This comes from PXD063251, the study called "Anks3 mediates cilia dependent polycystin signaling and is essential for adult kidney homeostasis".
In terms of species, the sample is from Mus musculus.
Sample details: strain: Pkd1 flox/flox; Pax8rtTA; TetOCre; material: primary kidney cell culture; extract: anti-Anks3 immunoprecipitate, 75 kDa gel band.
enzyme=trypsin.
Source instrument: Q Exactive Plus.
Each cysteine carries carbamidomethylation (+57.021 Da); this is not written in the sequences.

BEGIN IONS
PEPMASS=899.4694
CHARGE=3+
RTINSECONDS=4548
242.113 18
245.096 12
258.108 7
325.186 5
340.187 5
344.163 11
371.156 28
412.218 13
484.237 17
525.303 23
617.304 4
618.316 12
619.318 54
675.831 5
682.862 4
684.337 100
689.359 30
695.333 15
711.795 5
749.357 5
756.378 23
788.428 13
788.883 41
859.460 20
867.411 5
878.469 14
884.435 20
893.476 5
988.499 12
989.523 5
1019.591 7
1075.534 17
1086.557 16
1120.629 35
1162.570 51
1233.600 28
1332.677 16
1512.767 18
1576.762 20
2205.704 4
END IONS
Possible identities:
1) LPEGKPVQVATPM(ox)VASSEAVAAEKDR [99%]
PTMs: oxidation on M13
Chemical formula: C115H194N32O40S
Error: +0.5 ppm
Matched intensity: 56%
Backbone bonds with an ion: 13 of 25
Residues the ladder does not order: L1-E3, G4-K5, P6-A10, P12-M13, A22-R26
Fragment assignments: int PM(ox) (245.096), int PVQ (325.186), b3 (340.187), int PM(ox)V (344.163), int PEGK (412.218), b5 (525.303), y12 2+ (617.304), y5 (618.316), b13 2+ (682.862), y6 (689.359), y7 (788.428), y15 2+ (788.883), y8 (859.460), p-H2O 3+ (893.476), y9 (988.499), b10 (1019.591), y10 (1075.534), y21 2+ (1086.557), b11 (1120.629), y11 (1162.570), y12 (1233.600), y13 (1332.677), y15-CH4SO (1512.767), y15 (1576.762)